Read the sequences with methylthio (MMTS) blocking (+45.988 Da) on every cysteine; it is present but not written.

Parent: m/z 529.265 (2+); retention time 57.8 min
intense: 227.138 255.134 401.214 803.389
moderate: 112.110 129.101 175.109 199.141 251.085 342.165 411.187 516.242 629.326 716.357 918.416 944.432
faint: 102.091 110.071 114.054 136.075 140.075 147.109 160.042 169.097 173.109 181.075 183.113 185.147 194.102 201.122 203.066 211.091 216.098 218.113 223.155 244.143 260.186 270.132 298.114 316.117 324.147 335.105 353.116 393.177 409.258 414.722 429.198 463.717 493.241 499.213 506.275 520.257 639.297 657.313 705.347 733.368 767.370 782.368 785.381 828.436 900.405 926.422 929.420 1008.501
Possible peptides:
#1 (+26)-IDSSIDPER (75%)
Precursor neutral mass: 1056.515 Da
Marked peaks:
401.21 y(3)+
803.39 y(7)+
255.13 b(2)+
227.14 a(2)+
716.36 y(6)+
516.24 y(4)+
629.33 y(5)+
411.19 b(4)-H2O+
342.17 b(3)+
918.42 y(8)+
112.11 a(1)+
520.26 precursor-H2O++
429.20 b(4)+
657.31 b(6)+
203.07 internal DS
785.38 y(7)-H2O+
639.30 b(6)-H2O+
201.12 internal SI
499.21 y(4)-NH3+
900.41 y(8)-H2O+
183.11 internal SI-H2O

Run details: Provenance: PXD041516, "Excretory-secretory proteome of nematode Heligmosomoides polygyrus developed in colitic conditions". Taxonomy: Heligmosomoides polygyrus bakeri. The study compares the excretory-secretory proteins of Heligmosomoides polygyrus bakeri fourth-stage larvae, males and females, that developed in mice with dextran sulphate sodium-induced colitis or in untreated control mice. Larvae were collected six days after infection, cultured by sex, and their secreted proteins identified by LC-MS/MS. Sample conditions: material: excretory-secretory products; time: L4 stage (6 days post infection). Digestion: trypsin. The instrument in this experiment was LTQ Orbitrap Elite.